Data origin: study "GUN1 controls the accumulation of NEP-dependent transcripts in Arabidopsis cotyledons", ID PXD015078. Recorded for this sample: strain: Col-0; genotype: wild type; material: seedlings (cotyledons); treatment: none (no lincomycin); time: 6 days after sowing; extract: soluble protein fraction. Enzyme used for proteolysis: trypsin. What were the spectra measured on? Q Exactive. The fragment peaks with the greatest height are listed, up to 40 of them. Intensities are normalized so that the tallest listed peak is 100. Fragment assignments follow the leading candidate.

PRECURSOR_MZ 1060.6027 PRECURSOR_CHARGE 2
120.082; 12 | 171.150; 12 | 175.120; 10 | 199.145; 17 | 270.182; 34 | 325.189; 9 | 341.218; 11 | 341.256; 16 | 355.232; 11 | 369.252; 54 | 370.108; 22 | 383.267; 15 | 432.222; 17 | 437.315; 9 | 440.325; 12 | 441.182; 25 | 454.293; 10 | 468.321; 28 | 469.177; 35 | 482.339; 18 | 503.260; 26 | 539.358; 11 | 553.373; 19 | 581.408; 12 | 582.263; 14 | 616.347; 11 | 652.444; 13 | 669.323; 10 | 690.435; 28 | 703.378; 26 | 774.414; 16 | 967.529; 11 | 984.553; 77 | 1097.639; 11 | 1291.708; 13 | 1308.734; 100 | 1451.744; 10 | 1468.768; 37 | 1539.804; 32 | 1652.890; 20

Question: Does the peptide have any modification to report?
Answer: Yes - carbamidomethylation on C8.

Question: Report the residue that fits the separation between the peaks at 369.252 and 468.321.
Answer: The peaks are 99.069 apart, matching valine (V) with residue mass 99.068.

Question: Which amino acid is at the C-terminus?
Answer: K = lysine.

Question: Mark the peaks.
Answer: y4 at 432.222; y5 at 503.260; y6 at 616.347; y7 at 703.378; y8 at 774.414; y10 at 984.553; y11 at 1097.639; y13 at 1308.734; y14 at 1468.768; y15 at 1539.804; y16 at 1652.890; b2 at 199.145; b4 at 369.252; b5 at 468.321; b6 at 581.408; b7 at 652.444; y10-NH3 at 967.529; y13-NH3 at 1291.708; y14-NH3 at 1451.744; a2 at 171.150; a4 at 341.256; a5 at 440.325; int VLG at 270.182; int PNL at 325.189; int GVLA at 341.218; int LGVL at 383.267

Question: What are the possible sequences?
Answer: VVLGVLAC[+57.0215]PNLPLASIAGNNK
Conf.: almost certain, 99%
Other possibilities: none close

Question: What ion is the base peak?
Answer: The ion observed at m/z 1308.734 is y13. It represents the last 13 residues (PNLPLASIAGNNK), charge 1+.

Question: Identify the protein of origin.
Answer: 3'(2'),5'-bisphosphate nucleotidase 1 (SAL1, Q42546), residues 160 to 180 (shared; other genes: 2).

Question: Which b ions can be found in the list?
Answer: b2, b4, b5, b6 and b7.